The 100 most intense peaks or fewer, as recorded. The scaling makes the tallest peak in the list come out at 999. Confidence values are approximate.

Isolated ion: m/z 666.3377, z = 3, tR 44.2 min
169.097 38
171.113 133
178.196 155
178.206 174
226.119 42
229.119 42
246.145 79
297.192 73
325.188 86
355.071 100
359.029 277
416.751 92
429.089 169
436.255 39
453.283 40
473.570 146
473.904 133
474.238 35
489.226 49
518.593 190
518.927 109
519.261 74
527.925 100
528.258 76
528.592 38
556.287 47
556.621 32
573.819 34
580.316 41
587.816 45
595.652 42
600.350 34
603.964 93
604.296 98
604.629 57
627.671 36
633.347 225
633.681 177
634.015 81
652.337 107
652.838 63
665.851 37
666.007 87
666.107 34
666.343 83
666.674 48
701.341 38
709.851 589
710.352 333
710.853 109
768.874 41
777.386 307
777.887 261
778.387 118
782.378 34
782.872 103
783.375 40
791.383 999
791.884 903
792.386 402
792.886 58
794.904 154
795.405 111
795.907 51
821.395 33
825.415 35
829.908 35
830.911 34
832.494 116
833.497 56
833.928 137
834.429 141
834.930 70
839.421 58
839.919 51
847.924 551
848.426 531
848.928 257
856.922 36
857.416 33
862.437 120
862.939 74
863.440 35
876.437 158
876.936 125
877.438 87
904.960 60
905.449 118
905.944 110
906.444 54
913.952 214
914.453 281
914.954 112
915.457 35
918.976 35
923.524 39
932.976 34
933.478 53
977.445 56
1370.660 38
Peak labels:
ion	m/z
y16++ isotope	914.453
y16++	913.952
b16++	876.437
b15++	794.904
b2	171.113
b16++ isotope	876.936
y16++ 2nd isotope	914.954
b15++ isotope	795.405
b16++ 2nd isotope	877.438
precursor+++	666.343
y2	246.145
b17++ isotope	933.478
b15++ 2nd isotope	795.907
precursor+++ isotope	666.674
y2-NH3	229.119
y14++	829.908
y16++ 3rd isotope	915.457
b17++	932.976
y14-NH3++	821.395
Top candidate: AVPAGVKVEELNHEDYLN
Assignment confidence: fairly high, 90%
Modified residues: none
Formula: C88H137N23O30
Monoisotopic mass: 1995.9902 Da
Error: +0.6 ppm
Cleavages seen: 5 of 17
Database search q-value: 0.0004
Protein match: Plastocyanin (LOC112295042, A9RDX6)
Neutral mass: 1995.991 Da

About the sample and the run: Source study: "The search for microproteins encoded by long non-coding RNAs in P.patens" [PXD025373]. The sample under study is from Physcomitrium patens. Peptidomic mass spectrometry of the moss Physcomitrella patens was used to validate translation of small open reading frames predicted in long non-coding RNAs. Sample conditions: material: gametophore; extract: endogenous peptides. Undigested sample; no protease applied. MS2 spectra: HCD, acquired on Q Exactive HF.